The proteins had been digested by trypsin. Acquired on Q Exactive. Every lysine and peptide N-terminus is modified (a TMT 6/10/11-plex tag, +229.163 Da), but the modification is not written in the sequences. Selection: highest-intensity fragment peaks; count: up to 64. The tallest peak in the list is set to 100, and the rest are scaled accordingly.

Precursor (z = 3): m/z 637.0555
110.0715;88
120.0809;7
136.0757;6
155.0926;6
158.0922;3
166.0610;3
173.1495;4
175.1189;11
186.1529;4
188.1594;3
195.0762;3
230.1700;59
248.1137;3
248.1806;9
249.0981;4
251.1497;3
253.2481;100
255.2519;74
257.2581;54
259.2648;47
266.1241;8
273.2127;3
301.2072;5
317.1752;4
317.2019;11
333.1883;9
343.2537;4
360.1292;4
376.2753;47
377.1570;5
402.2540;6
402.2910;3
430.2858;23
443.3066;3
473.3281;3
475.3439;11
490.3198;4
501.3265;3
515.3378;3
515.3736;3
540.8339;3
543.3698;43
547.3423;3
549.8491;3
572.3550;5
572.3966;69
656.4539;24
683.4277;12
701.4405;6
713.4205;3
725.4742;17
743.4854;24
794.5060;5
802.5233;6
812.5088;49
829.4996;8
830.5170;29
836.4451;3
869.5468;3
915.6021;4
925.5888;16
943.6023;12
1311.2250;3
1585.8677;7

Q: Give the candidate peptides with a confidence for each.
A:
1) SLLLSSLHQEPVK - confident

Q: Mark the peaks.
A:
immonium H 110.0715
whole tag 230.1700
int LH 251.1497
int HQ 266.1241
b1+ 317.2019
y1+ 376.2753
a2+ 402.2910
b2+ 430.2858
y2+ 475.3439
a3+ 515.3736
b8++ 540.8339
b3+ 543.3698
y3+ 572.3966
b4+ 656.4539
y4-H2O+ 683.4277
y4+ 701.4405
b5-H2O+ 725.4742
b5+ 743.4854
a6+ 802.5233
b6-H2O+ 812.5088
y5+ 829.4996
b6+ 830.5170
a7+ 915.6021
b7-H2O+ 925.5888
b7+ 943.6023

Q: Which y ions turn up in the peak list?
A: y1, y2, y3, y4 and y5.

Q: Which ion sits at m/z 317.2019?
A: It is b1+ at m/z 317.2019: the first residue (S), charge 1+.